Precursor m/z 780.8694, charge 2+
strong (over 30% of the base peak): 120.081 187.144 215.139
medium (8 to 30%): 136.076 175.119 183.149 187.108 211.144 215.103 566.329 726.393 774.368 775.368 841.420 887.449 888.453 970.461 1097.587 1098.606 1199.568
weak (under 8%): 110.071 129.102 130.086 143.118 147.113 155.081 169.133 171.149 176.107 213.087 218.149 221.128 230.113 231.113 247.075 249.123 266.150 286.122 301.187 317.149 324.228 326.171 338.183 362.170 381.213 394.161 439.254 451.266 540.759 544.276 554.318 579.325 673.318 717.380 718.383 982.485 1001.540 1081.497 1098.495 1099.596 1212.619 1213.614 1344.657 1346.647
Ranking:
1. DVFTQEDFQLYR [99%]
Calculated monoisotopic mass: 1559.7256 Da | Precursor mass error: -0.9 ppm | Backbone bonds with an ion: 9 of 11 | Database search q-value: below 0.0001 | Protein's organism: Dicentrarchus labrax | Precursor neutral mass: 1559.724 Da | Order not fixed by the main ion series: D1-V2, T4-Q5
Labelled peaks:
120.081,imm(F)
136.076,imm(Y)
175.119,y1
187.108,a2
215.103,b2
338.183,y2
362.170,b3
451.266,y3
540.759,y8-18(2+)
579.325,y4
726.393,y5
841.420,y6
970.461,y7
1081.497,y8-17
1199.568,y9
1346.647,y10

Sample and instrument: Taxon: Dicentrarchus labrax. Sample details: material: liver; time: 85 days of feeding. Enzyme used for proteolysis: trypsin. The data come from Q Exactive.